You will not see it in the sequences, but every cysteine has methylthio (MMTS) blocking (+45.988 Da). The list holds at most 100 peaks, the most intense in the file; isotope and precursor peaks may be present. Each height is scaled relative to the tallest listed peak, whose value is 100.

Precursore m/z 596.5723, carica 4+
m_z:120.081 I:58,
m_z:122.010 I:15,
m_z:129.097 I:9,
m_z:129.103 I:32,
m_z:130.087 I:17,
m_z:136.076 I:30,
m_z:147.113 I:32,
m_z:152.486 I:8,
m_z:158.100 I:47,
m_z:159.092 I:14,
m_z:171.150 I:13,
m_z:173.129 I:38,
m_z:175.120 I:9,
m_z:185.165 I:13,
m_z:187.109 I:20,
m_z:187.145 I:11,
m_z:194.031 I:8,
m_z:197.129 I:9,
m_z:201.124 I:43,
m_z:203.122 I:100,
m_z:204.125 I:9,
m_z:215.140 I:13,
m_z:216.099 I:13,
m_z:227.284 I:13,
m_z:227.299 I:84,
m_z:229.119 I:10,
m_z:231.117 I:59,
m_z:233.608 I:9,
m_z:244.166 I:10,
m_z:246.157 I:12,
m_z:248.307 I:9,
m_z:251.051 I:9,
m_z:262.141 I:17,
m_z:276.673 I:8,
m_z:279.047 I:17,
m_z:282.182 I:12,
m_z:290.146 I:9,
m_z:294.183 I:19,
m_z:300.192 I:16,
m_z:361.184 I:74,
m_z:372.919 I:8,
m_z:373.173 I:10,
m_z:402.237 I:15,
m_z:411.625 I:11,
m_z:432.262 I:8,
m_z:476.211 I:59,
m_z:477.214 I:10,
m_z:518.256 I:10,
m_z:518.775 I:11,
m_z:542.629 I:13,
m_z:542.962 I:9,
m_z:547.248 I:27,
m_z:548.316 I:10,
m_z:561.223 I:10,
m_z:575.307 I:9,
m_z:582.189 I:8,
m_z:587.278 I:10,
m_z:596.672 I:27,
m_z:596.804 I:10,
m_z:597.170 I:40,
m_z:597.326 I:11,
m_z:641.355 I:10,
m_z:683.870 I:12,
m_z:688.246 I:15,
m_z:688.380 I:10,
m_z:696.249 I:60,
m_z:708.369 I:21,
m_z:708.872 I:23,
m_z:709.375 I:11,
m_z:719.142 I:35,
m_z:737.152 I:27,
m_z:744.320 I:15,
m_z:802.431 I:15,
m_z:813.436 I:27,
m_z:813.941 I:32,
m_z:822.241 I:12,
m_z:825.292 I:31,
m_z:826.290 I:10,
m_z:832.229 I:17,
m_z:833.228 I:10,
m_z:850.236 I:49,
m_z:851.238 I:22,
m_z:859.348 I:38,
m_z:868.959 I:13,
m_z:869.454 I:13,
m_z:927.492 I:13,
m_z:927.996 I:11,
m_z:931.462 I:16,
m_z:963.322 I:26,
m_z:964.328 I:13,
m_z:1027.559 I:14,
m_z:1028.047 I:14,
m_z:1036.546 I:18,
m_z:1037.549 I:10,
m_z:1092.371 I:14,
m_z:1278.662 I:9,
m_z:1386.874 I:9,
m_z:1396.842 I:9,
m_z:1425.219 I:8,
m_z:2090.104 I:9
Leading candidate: MVVSLVEPIHLEPHNLALEDK
Est. probability: 0.99
Mods: none
Elemental formula: C107H175N27O32S
Precursor mass error: -0.7 ppm
Explained intensity: 29%
Bond coverage: 12 of 20
Observed mass: 2382.260 Da
Stretches of unproven order: M1-V2, S4-L5, V6-E7, P8-I9, L11-E12, P13-H14, A17-E19
Fragment assignments: 129.10 [y1-H2O+], 130.09 [y1-NH3+], 147.11 [y1+], 203.12 [a2+], 204.13 [a2+ isotope], 231.12 [b2+], 262.14 [y2+], 282.18 [int. VSL-H2O], 300.19 [int. VSL], 373.17 [y3-H2O+], 518.78 [y9++], 542.63 [y14+++], 542.96 [y14+++ isotope], 575.31 [y5+], 688.38 [y6+], 708.37 [y12++], 708.87 [y12++ isotope], 709.38 [y12++ 2nd isotope], 802.43 [y7+], 813.44 [y14++], 813.94 [y14++ isotope], 868.96 [y15-H2O++], 869.45 [y15-H2O++ isotope], 927.49 [y16++], 928.00 [y16++ isotope], 1027.56 [y18++], 1036.55 [y9+], 1037.55 [y9+ isotope], 1278.66 [y11+]

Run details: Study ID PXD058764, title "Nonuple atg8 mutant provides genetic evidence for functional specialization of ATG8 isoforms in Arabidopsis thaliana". Sample source (organism): Arabidopsis thaliana. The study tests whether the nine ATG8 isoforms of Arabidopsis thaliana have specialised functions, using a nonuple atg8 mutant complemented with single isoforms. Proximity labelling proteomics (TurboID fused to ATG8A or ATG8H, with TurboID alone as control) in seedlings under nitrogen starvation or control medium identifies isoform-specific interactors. Conditions of this sample: strain: Col-0; material: seedlings, 7-day-old; extract: streptavidin pull-down of biotinylated proteins, on-bead trypsin digest. Enzyme: trypsin. Acquisition: HCD on Orbitrap Exploris 480.